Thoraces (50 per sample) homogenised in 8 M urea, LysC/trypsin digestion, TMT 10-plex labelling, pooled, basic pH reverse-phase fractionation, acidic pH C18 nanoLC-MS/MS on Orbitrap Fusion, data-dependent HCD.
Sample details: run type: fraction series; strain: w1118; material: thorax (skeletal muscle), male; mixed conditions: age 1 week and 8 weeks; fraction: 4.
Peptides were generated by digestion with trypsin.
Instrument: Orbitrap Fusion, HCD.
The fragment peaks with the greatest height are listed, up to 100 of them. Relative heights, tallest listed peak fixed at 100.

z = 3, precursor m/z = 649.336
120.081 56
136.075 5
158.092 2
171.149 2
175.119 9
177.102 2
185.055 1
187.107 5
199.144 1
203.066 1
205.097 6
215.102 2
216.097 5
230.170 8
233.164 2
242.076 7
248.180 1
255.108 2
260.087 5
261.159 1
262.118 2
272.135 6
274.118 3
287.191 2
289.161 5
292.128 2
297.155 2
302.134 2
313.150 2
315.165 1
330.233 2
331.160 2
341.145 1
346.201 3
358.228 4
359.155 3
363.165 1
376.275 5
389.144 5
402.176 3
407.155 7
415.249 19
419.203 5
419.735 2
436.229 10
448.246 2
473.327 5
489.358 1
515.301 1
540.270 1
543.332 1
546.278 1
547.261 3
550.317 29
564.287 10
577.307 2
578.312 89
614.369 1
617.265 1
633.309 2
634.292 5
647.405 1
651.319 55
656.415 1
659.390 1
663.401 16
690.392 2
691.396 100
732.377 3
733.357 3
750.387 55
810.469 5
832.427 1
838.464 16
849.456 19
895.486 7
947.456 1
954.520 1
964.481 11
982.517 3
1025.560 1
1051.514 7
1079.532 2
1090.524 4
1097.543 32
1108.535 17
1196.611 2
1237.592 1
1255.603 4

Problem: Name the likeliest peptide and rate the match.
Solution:
* (+229.16)-GAGYLFGSDVVSQFNR | 99%

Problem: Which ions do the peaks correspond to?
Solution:
- 120.081: immonium F
- 136.075: immonium Y
- 158.092: y1-NH3
- 171.149: VV-CO internal
- 175.119: y1
- 177.102: FG-CO internal
- 185.055: SD-H2O internal
- 187.107: VS internal
- 199.144: VV internal
- 203.066: SD internal
- 205.097: FG internal
- 215.102: DV internal
- 216.097: SQ internal
- 230.170: whole tag
- 233.164: LF-CO internal
- 242.076: GSD-H2O internal
- 260.087: GSD internal
- 261.159: LF internal
- 262.118: FN internal
- 272.135: y2-NH3
- 287.191: b1
- 289.161: y2
- 292.128: AGY internal
- 297.155: VSQ-H2O internal
- 302.134: SDV internal
- 315.165: VSQ internal
- 330.233: a2
- 358.228: b2
- 359.155: GSDV internal
- 363.165: SQF internal
- 407.155: FGSD internal
- 415.249: b3
- 419.203: y3-NH3
- 436.229: y3
- 546.278: y4-H2O
- 547.261: y4-NH3
- 550.317: a4
- 564.287: y4
- 578.312: b4
- 633.309: y5-H2O
- 634.292: y5-NH3
- 651.319: y5
- 663.401: a5
- 691.396: b5
- 732.377: y6-H2O
- 733.357: y6-NH3
- 750.387: y6
- 810.469: a6
- 832.427: y7-NH3
- 838.464: b6
- 849.456: y7
- 895.486: b7
- 947.456: y8-NH3
- 954.520: a8
- 964.481: y8
- 982.517: b8
- 1051.514: y9
- 1079.532: b9-H2O
- 1090.524: y10-H2O
- 1097.543: b9
- 1108.535: y10
- 1196.611: b10
- 1237.592: y11-H2O
- 1255.603: y11